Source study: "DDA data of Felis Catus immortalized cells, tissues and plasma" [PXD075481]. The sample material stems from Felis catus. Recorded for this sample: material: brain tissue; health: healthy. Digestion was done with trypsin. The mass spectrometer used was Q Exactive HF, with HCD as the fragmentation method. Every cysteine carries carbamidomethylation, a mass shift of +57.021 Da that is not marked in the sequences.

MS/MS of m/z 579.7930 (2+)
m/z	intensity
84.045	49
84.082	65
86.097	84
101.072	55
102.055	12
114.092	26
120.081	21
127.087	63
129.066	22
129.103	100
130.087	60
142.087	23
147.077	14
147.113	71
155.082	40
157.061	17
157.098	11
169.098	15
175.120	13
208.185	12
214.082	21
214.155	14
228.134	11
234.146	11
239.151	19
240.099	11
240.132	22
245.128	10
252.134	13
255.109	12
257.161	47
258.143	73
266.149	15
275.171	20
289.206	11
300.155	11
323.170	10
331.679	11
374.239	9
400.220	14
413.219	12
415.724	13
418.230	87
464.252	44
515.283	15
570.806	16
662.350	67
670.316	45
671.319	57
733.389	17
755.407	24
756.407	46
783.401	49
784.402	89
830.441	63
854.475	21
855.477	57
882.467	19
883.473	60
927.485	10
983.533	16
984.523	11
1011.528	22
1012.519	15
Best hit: SSGPPAPFPSSK, probability 99%
Molecular formula: C52H79N13O17
Theoretical neutral mass: 1157.5717 Da
Matched intensity: 38%
Backbone bonds with an ion: 8 of 11
Protein match: oxoglutarate dehydrogenase (succinyl-transferring) (OGDHL, A0ABI7WQU9)
Position in protein: 33-44
Stretches of unproven order: P7-F8, P9-S10
What each peak is:
* 84.082 = imm. K-NH3
* 120.081 = imm. F
* 129.103 = y(1)-H2O
* 130.087 = y(1)-NH3
* 147.077 = a(2)
* 147.113 = y(1)
* 157.061 = b(2)-H2O
* 214.082 = b(3)-H2O
* 234.146 = y(2)
* 252.134 = internal GPP
* 266.149 = internal PPA
* 323.170 = y(6)-NH3++
* 331.679 = y(6)++
* 400.220 = y(4)-H2O
* 413.219 = internal PAPF
* 415.724 = y(8)++
* 418.230 = y(4)
* 464.252 = y(9)++
* 662.350 = y(6)
* 733.389 = y(7)
* 830.441 = y(8)
* 927.485 = y(9)
* 984.523 = y(10)